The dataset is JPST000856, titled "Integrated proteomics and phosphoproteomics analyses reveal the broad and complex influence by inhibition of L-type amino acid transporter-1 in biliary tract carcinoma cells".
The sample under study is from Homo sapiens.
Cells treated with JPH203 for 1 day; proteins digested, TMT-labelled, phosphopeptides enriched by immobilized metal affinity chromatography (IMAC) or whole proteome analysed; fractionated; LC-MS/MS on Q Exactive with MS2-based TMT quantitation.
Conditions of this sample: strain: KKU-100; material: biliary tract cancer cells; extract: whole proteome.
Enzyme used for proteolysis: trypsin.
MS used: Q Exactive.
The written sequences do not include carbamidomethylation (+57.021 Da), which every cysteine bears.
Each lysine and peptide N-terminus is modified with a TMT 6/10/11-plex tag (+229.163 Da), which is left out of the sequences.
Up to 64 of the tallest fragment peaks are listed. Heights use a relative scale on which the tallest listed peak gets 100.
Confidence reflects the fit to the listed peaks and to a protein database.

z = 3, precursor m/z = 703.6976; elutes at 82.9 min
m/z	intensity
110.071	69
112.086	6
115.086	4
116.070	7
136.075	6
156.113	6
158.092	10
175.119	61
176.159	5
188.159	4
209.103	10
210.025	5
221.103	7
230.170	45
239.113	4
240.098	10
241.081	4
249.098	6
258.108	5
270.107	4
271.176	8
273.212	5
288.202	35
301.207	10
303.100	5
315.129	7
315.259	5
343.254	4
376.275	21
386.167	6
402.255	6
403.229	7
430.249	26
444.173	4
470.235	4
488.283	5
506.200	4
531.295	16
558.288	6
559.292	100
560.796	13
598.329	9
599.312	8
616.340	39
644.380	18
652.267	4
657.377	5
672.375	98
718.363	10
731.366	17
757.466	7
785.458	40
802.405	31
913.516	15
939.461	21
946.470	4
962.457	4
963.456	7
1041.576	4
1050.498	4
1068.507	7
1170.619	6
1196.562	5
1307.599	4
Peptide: AEELIQQEHADQAEIR [confident, 99%]
Mass error: +0.4 ppm
Bonds covered: 14 of 15
Peak assignments:
| m/z | ion |
|---|---|
| 110.071 | immonium H |
| 112.086 | immonium R-NH3 |
| 158.092 | y1-NH3 |
| 175.119 | y1 |
| 209.103 | HA internal |
| 230.170 | tag ion |
| 240.098 | QE-H2O internal |
| 258.108 | QE internal |
| 271.176 | y2-NH3 |
| 273.212 | a1 |
| 288.202 | y2 |
| 301.207 | b1 |
| 315.129 | ADQ internal |
| 386.167 | QQE internal |
| 402.255 | a2 |
| 430.249 | b2 |
| 444.173 | DQAE internal |
| 470.235 | y8^2 |
| 488.283 | y4 |
| 531.295 | a3 |
| 559.292 | b3 |
| 598.329 | y5-H2O |
| 599.312 | y5-NH3 |
| 616.340 | y5 |
| 644.380 | a4 |
| 672.375 | b4 |
| 731.366 | y6 |
| 757.466 | a5 |
| 785.458 | b5 |
| 802.405 | y7 |
| 913.516 | b6 |
| 939.461 | y8 |
| 1041.576 | b7 |
| 1050.498 | y9-H2O |
| 1068.507 | y9 |
| 1170.619 | b8 |
| 1196.562 | y10 |
| 1307.599 | y11-NH3 |